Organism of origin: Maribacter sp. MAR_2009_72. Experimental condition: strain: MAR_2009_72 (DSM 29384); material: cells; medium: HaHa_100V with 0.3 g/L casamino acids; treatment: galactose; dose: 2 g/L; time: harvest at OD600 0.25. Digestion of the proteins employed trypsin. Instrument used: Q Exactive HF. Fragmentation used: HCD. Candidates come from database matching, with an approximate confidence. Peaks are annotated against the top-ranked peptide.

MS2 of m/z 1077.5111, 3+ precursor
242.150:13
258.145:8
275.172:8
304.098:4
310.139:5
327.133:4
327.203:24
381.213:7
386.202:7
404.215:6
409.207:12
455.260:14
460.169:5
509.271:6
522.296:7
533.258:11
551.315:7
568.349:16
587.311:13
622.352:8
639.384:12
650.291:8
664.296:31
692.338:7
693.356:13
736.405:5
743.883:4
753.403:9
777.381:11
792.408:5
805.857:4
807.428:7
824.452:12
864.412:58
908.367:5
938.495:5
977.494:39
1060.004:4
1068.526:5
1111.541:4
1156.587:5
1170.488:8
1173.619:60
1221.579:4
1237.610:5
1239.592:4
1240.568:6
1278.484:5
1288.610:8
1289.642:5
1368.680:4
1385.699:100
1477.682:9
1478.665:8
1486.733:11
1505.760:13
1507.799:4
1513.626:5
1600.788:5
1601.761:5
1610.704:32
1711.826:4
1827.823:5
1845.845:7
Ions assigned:
m/z 275.172: y(2)+
m/z 404.215: y(3)+
m/z 533.258: y(4)+
m/z 664.296: y(5)+
m/z 777.381: y(6)+
m/z 864.412: y(7)+
m/z 977.494: y(8)+
m/z 1173.619: y(10)+
m/z 587.311: y(10)++
m/z 1385.699: y(12)+
m/z 693.356: y(12)++
m/z 1486.733: y(13)+
m/z 743.883: y(13)++
m/z 1600.788: y(14)+
m/z 327.203: b(3)+
m/z 455.260: b(4)+
m/z 568.349: b(5)+
m/z 639.384: b(6)+
m/z 824.452: b(8)+
m/z 938.495: b(9)+
m/z 1845.845: b(17)+
m/z 258.145: y(2)-NH3+
m/z 386.202: y(3)-H2O+
m/z 1156.587: y(10)-NH3+
m/z 1711.826: y(15)-H2O+
m/z 551.315: b(5)-NH3+
m/z 622.352: b(6)-NH3+
m/z 736.405: b(7)-NH3+
m/z 807.428: b(8)-NH3+
m/z 1237.610: b(12)-H2O+
m/z 1368.680: b(13)-H2O+
m/z 1827.823: b(17)-H2O+
m/z 242.150: int LQ
m/z 310.139: int PDP
m/z 409.207: int PDPV
m/z 460.169: int DENT
m/z 522.296: int PDPVI
Best hit: NVLQLANANSTEMDENTPDPVISIMEEQK (prob. 0.99)
Elemental formula: C134H220N36O52S2; Theoretical neutral mass: 3229.5119 Da; Share of listed intensity explained: 75%; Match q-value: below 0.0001; Measured neutral mass: 3229.511 Da